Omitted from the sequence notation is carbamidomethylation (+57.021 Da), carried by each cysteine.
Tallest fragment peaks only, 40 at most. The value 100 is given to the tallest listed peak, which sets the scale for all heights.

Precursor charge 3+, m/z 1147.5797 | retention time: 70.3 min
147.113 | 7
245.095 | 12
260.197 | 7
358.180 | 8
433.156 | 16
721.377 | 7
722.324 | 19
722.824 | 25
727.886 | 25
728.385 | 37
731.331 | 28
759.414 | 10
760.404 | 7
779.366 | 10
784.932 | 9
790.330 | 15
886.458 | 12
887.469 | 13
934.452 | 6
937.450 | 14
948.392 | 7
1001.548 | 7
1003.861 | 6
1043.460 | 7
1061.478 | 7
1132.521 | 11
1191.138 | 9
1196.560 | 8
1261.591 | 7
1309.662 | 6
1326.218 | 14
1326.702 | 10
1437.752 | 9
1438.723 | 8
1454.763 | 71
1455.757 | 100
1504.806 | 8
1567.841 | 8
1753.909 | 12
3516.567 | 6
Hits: {"TN[Deamidated]DTPM[Oxidation]IGTLAGANSLLN[Deamidated]ALPEEVIQHTFNLK": "fair, 80%", "TN[Deamidated]DTP[Oxidation]MIGTLAGANSLLN[Deamidated]ALPEEVIQHTFNLK": "speculative, 5%", "anything else": "speculative, 15%"}
Protein: Glycinin G1 (GY1, P04776)
Annotation, taking the likeliest candidate:
- 147.113: y1
- 245.095: int. PM[Oxidation]
- 260.197: y2
- 358.180: int. PM[Oxidation]I
- 433.156: b4
- 727.886: y12 2+
- 728.385: y12 2+ 13C
- 759.414: y6
- 790.330: b7
- 887.469: y7
- 948.392: b9
- 1043.460: b10-H2O
- 1061.478: b10
- 1132.521: b11
- 1326.218: y25 2+
- 1437.752: y12-NH3
- 1454.763: y12
- 1455.757: y12 13C
- 1504.806: y28 2+
- 1567.841: y13
- 1753.909: y15

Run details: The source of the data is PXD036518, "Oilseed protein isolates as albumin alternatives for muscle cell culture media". The sample: organism: Glycine max; material: soybean protein isolate; extract: alkaline extraction, acid precipitation, soluble at pH 7.2, ultrafiltration 3 kDa. Protease: trypsin. Fragmentation was carried out by HCD, with Orbitrap Exploris 480 as the instrument.